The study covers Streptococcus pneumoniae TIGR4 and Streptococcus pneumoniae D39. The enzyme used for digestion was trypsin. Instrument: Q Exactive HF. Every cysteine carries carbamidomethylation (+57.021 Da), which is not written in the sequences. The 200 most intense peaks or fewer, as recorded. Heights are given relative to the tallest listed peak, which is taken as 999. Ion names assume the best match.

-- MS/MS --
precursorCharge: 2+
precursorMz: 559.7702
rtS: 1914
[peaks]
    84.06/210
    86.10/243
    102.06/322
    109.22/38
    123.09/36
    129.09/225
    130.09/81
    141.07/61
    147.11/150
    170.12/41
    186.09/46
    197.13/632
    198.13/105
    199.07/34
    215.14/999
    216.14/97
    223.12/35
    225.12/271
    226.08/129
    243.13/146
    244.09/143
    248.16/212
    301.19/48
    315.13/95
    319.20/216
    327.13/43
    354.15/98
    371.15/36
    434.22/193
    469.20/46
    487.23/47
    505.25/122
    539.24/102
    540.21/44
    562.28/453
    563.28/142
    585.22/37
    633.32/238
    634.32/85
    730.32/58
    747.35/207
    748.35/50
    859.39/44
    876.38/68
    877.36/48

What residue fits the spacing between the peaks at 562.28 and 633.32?
The observed gap, 71.04, agrees with the residue mass of alanine (A), 71.04.

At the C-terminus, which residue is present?
Lysine, symbol K.

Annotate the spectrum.
y1 +K (147.11), y2 +T (248.16), y3 +A (319.20), y4 +D (434.22), y5 +A (505.25), y6 +G (562.28), y7 +A (633.32), y8 +N (747.35), b2 +EL (243.13), y1-NH3 (130.09), y3-H2O (301.19), y8-NH3 (730.32), y9-NH3 (859.39), b2-H2O (225.12), b5-H2O (539.24), a1 (102.06), a2 (215.14), internal EN-H2O (226.08), internal EN (244.09), internal ENA (315.13), imm L/I (86.10), a2 M+1 (216.14), y6 M+1 (563.28), y8 M+1 (748.35)

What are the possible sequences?
- ELENAGADATK	99%

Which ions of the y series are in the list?
y1, y2, y3, y4, y5, y6, y7 and y8.

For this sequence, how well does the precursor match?
Against the calculated m/z of 559.7698, the error is +0.6 ppm.

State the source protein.
GMP reductase (guaC, Q04K71, Streptococcus pneumoniae), residues 157 to 167.

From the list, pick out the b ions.
b2.